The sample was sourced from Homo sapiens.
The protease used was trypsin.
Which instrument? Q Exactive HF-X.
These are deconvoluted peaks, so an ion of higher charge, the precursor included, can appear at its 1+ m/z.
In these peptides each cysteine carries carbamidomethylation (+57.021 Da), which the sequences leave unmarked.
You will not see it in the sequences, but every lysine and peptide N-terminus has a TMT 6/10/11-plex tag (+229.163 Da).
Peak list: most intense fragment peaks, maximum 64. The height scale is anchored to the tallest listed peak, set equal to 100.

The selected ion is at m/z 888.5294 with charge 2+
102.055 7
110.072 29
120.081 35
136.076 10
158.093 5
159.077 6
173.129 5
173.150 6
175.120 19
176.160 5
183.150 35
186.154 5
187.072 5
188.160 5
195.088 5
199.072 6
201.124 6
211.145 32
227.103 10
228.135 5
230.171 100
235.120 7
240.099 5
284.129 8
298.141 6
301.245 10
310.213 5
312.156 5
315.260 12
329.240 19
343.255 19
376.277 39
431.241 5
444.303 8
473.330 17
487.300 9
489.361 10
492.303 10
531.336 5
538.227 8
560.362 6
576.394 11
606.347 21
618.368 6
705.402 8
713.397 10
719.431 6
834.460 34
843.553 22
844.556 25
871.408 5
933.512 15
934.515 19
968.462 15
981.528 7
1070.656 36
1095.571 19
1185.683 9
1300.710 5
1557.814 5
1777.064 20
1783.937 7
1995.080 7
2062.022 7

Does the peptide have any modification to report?
Modifications to report: none.

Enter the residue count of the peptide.
Its length is 13 residues.

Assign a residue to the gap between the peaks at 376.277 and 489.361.
Gap: 113.084 | Match: leucine or isoleucine (L/I) | Residue mass: 113.084

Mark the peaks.
y(1) 376.277, y(2) 489.361, y(3) 576.394, y(6) 843.553, b(1) 343.255, b(2) 444.303, b(3) 531.336, b(4) 618.368, b(5) 705.402, b(7) 933.512, a(1) 315.260, cleaved tag 230.171

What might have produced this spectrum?
LTSSSIDPGLSIK [secure]